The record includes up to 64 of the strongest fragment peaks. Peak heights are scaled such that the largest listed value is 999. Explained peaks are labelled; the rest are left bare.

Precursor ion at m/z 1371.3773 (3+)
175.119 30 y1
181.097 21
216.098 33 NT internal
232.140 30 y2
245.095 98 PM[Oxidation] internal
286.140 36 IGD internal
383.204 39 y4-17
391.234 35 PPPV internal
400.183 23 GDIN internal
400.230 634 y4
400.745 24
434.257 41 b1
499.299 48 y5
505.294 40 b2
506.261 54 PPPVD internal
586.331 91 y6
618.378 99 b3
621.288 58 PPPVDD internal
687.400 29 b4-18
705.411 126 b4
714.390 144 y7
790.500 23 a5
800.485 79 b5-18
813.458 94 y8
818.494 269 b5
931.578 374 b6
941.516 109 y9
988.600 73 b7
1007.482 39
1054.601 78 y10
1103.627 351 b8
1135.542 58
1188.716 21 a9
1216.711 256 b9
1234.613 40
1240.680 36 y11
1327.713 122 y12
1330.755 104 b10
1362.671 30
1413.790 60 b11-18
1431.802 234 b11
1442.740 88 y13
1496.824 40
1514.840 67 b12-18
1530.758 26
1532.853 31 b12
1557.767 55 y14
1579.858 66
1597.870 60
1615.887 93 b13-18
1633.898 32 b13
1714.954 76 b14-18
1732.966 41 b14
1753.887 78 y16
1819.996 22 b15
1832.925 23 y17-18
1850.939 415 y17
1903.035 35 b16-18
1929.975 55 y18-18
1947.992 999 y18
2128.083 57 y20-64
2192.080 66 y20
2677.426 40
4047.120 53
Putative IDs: {"[TMTpro]-EALSIIGDINTTTVSTPM[Oxidation]PPPVDDSWLQVQSVPAGR": "near certain"}
Modified residues: a TMTpro tag on the N-terminus and oxidation on M18 | Error: -0.2 ppm | Matched intensity: 93% | Backbone bonds with an ion: 32 of 35 | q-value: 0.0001 | Source protein: Dynamin-1 (Dnm1, P21575) | Organism: Rattus norvegicus

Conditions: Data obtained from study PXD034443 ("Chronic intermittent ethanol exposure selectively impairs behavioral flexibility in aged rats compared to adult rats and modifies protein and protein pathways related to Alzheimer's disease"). The sample derives from Rattus norvegicus. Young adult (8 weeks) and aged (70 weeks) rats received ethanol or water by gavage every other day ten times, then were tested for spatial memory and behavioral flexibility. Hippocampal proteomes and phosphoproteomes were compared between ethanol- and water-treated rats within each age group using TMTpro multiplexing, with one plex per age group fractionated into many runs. Sample conditions: material: hippocampus; time: aged (70 weeks old at start); tmt mix: ethanol gavage and water gavage rats; fraction: 3. Enzyme: trypsin. Source instrument: Q Exactive HF.